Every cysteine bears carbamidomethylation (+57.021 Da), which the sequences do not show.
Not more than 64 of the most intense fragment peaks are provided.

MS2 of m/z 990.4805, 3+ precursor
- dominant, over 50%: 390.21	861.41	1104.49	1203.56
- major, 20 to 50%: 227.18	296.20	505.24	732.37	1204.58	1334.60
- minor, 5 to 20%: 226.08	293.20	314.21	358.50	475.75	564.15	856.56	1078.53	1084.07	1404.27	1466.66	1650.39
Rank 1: LLSLPLEYWNQFMMVDQENIDSQR - probable
PTMs: none; Chemical formula: C132H201N33O41S2; Mass error: +3.3 ppm; Explained intensity: 70%; Observed mass: 2968.420 Da; Order taken from the database: L4-M13, D16-Q17, N19-I20, S22-R24
Annotated peaks:
227.18,b2
296.20,b3-H2O
314.21,b3
390.21,y3
505.24,y4
732.37,y6
861.41,y7
1104.49,y9
1203.56,y10
1334.60,y11

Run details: In terms of species, the sample is from Mus musculus. The protease used was trypsin. How were the spectra acquired? On Q Exactive, using HCD.